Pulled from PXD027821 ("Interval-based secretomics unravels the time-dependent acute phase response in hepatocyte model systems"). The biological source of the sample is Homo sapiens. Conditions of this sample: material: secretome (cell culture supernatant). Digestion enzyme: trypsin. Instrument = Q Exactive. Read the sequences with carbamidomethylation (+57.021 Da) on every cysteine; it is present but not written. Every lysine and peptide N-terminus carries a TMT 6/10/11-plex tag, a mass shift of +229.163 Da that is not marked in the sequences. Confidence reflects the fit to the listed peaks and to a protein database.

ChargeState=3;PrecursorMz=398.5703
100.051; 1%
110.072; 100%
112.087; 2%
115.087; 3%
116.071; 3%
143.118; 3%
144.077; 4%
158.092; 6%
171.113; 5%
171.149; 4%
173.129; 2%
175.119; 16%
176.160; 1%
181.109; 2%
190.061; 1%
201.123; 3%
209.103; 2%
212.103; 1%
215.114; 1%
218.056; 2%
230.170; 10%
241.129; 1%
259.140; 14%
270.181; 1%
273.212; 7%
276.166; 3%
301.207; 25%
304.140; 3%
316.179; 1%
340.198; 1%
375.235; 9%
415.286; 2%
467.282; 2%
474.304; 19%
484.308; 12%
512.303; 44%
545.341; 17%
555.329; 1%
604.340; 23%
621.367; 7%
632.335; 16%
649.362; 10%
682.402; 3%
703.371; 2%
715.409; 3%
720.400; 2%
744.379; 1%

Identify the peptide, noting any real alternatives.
{"APNHAVVTR": "99%"}

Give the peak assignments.
- imm H, 110.072
- imm R-NH3, 112.087
- internal AV-CO, 143.118
- y1-NH3, 158.092
- internal AV, 171.113
- internal VT-CO, 173.129
- y1, 175.119
- internal HA-CO, 181.109
- internal VT, 201.123
- internal HA, 209.103
- internal PN, 212.103
- whole tag, 230.170
- y2-NH3, 259.140
- internal AVV, 270.181
- a1, 273.212
- y2, 276.166
- b1, 301.207
- b4-H2O 2+, 316.179
- y3, 375.235
- y4, 474.304
- a3, 484.308
- b3, 512.303
- y5, 545.341
- a4, 621.367
- b4-NH3, 632.335
- b4, 649.362
- y6, 682.402
- b5-NH3, 703.371
- b5, 720.400

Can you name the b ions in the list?
b1, b3, b4 and b5.

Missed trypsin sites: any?
No site was missed.

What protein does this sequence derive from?
Serotransferrin (TF, P02787), residues 601 to 609.